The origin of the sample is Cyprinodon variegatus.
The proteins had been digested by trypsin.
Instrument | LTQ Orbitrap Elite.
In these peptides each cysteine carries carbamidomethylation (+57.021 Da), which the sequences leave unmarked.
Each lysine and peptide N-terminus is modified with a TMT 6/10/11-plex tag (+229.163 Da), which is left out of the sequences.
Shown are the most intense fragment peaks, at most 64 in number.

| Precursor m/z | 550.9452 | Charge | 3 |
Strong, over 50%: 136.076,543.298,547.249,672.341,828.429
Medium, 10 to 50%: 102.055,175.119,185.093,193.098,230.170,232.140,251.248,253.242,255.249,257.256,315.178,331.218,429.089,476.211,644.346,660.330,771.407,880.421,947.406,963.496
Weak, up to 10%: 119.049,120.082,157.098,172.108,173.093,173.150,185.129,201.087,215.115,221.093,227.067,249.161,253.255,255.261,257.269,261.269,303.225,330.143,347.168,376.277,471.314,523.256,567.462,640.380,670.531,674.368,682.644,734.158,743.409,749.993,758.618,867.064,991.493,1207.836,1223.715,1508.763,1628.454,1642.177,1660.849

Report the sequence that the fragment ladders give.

The precursor at m/z 550.9452, charge 3+, has a neutral mass of 1649.814 Da.

In the y series, reading runs from the C-terminus and begins at water plus a proton (19.018):
y1 175.119: +156.101 = R
y2 232.140: +57.021 = G
y3 347.168: +115.028 = D
y4 476.211: +129.043 = E
y5 547.249: +71.038 = A
y6 660.330: +113.081 = L/I
y8 880.421: +220.091 = a gap (could be G + Y, in either order)
The whole peptide (MH+) lies 770.40 above the last y ion, matching a gap, not read here

Start at 1.007 (a proton) and follow the b series from the N-terminus:
b1 331.218: +330.211 = T with the terminal +229.16
b3 543.298: +212.080 = a gap (could be D + P, in either order)
b4 672.341: +129.043 = E
b5 771.407: +99.066 = V
b6 828.429: +57.022 = G
b7 991.493: +163.064 = Y

From these steps alone: T(212.080 Da)EVGYLAEDGR. Each L may be isoleucine.

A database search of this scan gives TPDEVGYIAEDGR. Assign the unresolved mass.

The gap of 212.080 is PD, calculated 212.080.
The whole peptide comes to 1649.810 Da, against 1649.814 measured.

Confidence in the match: 99%
Matched peaks:
b4: 672.341
imm(Y): 136.076
y5: 547.249
b3: 543.298
b6: 828.429
y2: 232.140
b1: 331.218
y6: 660.330
y8: 880.421
a4: 644.346
cleaved tag: 230.170
y4: 476.211
imm(E): 102.055
y1: 175.119
a7: 963.496
b5: 771.407
internal GY-CO: 193.098
a1: 303.225
internal VG: 157.098
y3: 347.168
y2-NH3: 215.115
internal AE-CO: 173.093
b7: 991.493
a5: 743.409
internal GY: 221.093
y3-NH3: 330.143
internal IA: 185.129
internal AE: 201.087